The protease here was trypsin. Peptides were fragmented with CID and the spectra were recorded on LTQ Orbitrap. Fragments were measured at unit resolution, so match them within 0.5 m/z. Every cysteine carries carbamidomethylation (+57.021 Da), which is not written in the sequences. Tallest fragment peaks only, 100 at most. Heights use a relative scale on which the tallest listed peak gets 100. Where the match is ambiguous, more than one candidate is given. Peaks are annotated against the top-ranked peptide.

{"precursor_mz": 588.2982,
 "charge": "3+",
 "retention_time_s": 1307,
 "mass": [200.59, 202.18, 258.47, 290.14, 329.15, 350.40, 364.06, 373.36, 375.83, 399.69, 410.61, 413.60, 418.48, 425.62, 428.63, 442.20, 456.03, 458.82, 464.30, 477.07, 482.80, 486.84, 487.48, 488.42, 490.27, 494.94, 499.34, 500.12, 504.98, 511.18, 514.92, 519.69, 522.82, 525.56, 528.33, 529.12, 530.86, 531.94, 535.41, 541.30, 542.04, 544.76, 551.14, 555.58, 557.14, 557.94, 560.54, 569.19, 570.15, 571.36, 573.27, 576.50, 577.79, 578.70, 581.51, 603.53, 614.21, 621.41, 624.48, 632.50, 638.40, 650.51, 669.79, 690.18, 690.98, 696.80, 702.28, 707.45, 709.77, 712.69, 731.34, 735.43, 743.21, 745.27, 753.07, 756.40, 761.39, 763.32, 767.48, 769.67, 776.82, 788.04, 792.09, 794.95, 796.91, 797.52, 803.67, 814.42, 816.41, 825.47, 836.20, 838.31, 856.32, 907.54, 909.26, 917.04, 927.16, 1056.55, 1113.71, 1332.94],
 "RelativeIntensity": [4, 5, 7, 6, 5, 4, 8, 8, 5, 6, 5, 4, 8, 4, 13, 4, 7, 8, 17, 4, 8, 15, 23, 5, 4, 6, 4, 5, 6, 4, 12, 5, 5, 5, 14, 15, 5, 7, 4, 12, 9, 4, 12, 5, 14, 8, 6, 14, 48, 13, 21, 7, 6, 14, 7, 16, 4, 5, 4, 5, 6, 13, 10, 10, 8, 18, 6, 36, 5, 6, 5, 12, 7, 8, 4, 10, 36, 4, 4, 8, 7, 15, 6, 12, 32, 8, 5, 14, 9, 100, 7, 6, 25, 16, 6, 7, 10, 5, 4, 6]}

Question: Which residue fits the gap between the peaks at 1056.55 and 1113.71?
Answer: A difference of 57.16 is observed; it matches glycine (G), residue mass 57.02.

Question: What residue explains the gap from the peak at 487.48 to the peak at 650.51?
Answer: The peaks are 163.03 apart, matching tyrosine (Y) with residue mass 163.06.

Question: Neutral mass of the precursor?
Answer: It is 1761.873 Da, since (m/z − 1.00728) × 3 gives that value.

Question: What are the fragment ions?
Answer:
373.36,y3
428.63,b8 2+
464.30,b9 2+
487.48,y4
488.42,y4 isotope
529.12,b10 2+
557.14,b11 2+
638.40,b6-H2O
650.51,y5
696.80,y12 2+
707.45,y6
761.39,y13 2+
788.04,y14-H2O 2+
794.95,b15 2+
796.91,y14 2+
816.41,y15-H2O 2+
825.47,y15 2+
856.32,b8
907.54,y8
1056.55,b10
1113.71,b11

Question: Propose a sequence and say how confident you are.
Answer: LGAEERAEAEGYNVVR 0.99

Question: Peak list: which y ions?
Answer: y3, y4, y5, y6, y8, y12, y13, y14 and y15.

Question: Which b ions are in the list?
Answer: b8, b9, b10, b11 and b15.

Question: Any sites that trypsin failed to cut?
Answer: After R6; 1 in total.

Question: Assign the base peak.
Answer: At m/z 825.47: y15 2+, corresponding to the last 15 residues (GAEERAEAEGYNVVR), charge 2+.